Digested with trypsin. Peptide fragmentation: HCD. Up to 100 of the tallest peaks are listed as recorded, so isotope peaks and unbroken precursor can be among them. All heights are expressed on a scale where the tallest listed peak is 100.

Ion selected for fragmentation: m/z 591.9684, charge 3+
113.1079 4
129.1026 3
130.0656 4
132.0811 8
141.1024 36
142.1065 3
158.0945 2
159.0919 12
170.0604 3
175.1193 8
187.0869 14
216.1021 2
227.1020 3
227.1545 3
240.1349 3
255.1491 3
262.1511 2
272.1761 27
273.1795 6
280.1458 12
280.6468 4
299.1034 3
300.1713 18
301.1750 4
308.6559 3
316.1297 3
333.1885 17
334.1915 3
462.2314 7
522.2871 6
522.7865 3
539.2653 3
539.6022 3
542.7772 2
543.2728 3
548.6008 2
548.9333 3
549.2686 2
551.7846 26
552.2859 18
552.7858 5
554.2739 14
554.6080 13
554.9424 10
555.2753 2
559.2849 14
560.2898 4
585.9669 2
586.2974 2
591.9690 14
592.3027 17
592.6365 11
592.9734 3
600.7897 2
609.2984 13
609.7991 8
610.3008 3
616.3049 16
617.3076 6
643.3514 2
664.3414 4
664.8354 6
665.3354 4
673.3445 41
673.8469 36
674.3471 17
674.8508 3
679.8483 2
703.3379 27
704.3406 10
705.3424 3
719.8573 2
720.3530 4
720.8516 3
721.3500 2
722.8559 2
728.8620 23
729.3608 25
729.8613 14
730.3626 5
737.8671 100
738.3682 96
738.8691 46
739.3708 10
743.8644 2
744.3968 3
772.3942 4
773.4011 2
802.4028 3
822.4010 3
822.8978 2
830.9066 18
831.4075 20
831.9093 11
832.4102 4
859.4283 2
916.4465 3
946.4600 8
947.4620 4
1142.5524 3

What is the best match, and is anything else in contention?
LWEKDRGSVSGPEASR [high]

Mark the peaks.
737.87 = y(14)++; 738.37 = y(14)++ iso1; 738.87 = y(14)++ iso2; 673.34 = y(13)++; 673.85 = y(13)++ iso1; 272.18 = a(2); 703.34 = y(7); 551.78 = y(11)++; 729.36 = y(14)-NH3++; 728.86 = y(14)-H2O++; 831.41 = y(15)++ iso1; 830.91 = y(15)++; 300.17 = b(2); 552.29 = y(11)++ iso1; 333.19 = y(3); 592.30 = precursor+++ iso1; 674.35 = y(13)++ iso2; 616.30 = y(6); 591.97 = precursor+++; 554.27 = y(15)+++; 559.28 = y(5); 729.86 = y(14)-NH3++ iso1; 609.30 = y(12)++; 554.61 = y(15)+++ iso1; 280.15 = y(5)++; 159.09 = W immonium; 592.64 = precursor+++ iso2; 831.91 = y(15)++ iso2; 704.34 = y(7) iso1; 554.94 = y(15)+++ iso2; 739.37 = y(14)++ iso3; 609.80 = y(12)++ iso1; 175.12 = y(1); 946.46 = y(10); 462.23 = y(4); 664.84 = y(13)-NH3++; 273.18 = a(2) iso1; 617.31 = y(6) iso1; 730.36 = y(14)-NH3++ iso2; 552.79 = y(11)++ iso2; 665.34 = y(13)-NH3++ iso1; 664.34 = y(13)-H2O++; 301.18 = b(2) iso1; 280.65 = y(5)++ iso1; 832.41 = y(15)++ iso3; 560.29 = y(5) iso1; 947.46 = y(10) iso1; 543.27 = y(11)-NH3++; 674.85 = y(13)++ iso3; 334.19 = y(3) iso1; 802.40 = y(8); 316.13 = int WE; 822.40 = y(15)-NH3++; 227.10 = int PE; 592.97 = precursor+++ iso3; 610.30 = y(12)++ iso2; 705.34 = y(7) iso2; 308.66 = y(6)++; 262.15 = y(2); 158.09 = y(1)-NH3; 822.90 = y(15)-NH3++ iso1; 586.30 = precursor-H2O+++ iso1; 542.78 = y(11)-H2O++; 600.79 = y(12)-NH3++; 555.28 = y(15)+++ iso3; 585.97 = precursor-H2O+++